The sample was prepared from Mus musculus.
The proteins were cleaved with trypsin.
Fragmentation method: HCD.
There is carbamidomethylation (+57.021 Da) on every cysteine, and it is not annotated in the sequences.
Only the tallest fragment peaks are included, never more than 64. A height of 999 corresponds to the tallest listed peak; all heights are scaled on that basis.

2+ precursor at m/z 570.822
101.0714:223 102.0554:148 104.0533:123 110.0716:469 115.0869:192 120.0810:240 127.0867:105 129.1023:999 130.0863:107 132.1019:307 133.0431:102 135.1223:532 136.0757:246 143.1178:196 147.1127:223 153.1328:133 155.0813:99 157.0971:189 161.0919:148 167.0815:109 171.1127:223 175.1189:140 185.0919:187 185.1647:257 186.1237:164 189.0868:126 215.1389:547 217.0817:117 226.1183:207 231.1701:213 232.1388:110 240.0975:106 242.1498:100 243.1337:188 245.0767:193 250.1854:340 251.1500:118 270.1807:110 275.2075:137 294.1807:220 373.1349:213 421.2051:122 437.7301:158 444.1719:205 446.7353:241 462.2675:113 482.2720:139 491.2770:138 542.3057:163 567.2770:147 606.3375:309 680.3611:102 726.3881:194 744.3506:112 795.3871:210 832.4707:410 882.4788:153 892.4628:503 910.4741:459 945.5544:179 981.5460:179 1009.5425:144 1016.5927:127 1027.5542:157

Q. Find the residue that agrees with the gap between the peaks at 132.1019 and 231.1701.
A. gap=99.0682; residue=valine (V); residue mass=99.0684

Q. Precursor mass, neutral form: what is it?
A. The calculation (m/z − 1.00728) × 2 returns 1139.629 Da.

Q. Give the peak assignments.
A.
mz,ion
132.1019,y1 +L
231.1701,y2 +V
1027.5542,y10
171.1127,b2 +LG
542.3057,b5 +TNR
726.3881,b7 +PS
910.4741,b9 +PS
1009.5425,b10 +V
892.4628,b9-H2O
446.7353,b9-H2O²⁺
143.1178,a2
882.4788,a9
981.5460,a10

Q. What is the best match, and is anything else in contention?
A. LGTNRPSPSVL
Est. probability: 99%

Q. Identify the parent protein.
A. Neutrophil elastase (Elane, Q3UP87), residues 158 to 168 (other genes whose proteins hold it: 1).

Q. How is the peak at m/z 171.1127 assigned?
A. Peak m/z 171.1127 -> b2: the first 2 residues (LG), charge 1+.

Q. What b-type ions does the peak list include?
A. b2, b5, b7, b9 and b10.